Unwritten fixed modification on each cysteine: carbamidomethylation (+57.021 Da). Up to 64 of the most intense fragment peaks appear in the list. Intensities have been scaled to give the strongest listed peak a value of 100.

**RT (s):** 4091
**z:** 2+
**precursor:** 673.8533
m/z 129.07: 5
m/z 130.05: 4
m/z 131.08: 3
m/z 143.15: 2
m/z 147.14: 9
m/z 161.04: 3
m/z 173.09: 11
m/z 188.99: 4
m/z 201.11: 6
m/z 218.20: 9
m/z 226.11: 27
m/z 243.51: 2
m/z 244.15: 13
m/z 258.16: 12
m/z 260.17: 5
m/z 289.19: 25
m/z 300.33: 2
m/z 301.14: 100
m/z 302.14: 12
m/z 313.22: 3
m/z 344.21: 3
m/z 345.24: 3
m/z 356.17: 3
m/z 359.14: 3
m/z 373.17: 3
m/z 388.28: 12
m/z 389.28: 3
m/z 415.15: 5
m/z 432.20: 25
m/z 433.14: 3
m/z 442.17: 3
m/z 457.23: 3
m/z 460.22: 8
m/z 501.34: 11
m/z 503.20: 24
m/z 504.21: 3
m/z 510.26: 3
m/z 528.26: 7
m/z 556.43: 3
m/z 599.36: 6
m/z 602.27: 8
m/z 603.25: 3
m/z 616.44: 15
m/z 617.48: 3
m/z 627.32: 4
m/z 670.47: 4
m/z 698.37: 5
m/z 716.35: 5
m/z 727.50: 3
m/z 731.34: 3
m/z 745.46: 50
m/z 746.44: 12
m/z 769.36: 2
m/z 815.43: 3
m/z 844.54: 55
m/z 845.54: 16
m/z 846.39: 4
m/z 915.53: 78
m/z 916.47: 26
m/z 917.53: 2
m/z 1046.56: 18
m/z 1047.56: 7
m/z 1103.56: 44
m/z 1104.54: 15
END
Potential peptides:
1. (carb)-SLGMAVEDLVAAK, 90%
Modified residues: carbamylation on the N-terminus; Elemental formula: C57H99N15O20S; Calculated monoisotopic mass: 1345.6912 Da; Precursor mass error: +0.7 ppm; Cleavages seen: 12 of 12; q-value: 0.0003; From protein: Ketimine reductase mu-crystallin (Crym, O54983); Location: 291-303; Species: Mus musculus; Precursor neutral mass: 1345.692 Da; Order not fixed by the main ion series: none
Fragment annotation: 129.07 y1-18; 131.08 b1; 147.14 y1; 201.11 y2-17; 218.20 y2; 226.11 b2-18; 244.15 b2; 289.19 y3; 301.14 b3; 373.17 y7^2; 388.28 y4; 389.28 y4 iso1; 432.20 b4; 433.14 b4 iso1; 501.34 y5; 503.20 b5; 504.21 b5 iso1; 599.36 y6-17; 602.27 b6; 603.25 b6 iso1; 616.44 y6; 617.48 y6 iso1; 727.50 y7-18; 731.34 b7; 745.46 y7; 746.44 y7 iso1; 844.54 y8; 845.54 y8 iso1; 846.39 b8; 915.53 y9; 916.47 y9 iso1; 1046.56 y10; 1047.56 y10 iso1; 1103.56 y11; 1104.54 y11 iso1

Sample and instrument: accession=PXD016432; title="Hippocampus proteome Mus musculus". The sample derives from Mus musculus. The study tested whether faecal microbiota transplant from aged donor mice into antibiotic-treated young adult recipients alters the hippocampus, comparing recipients of aged-donor and age-matched adult-donor microbiota. Label-free quantitative proteomics was applied to recipient hippocampus tissue. Digest: trypsin. Acquired on Orbitrap Fusion ETD with HCD. Low-resolution MS/MS; allow 0.5 m/z on fragment masses.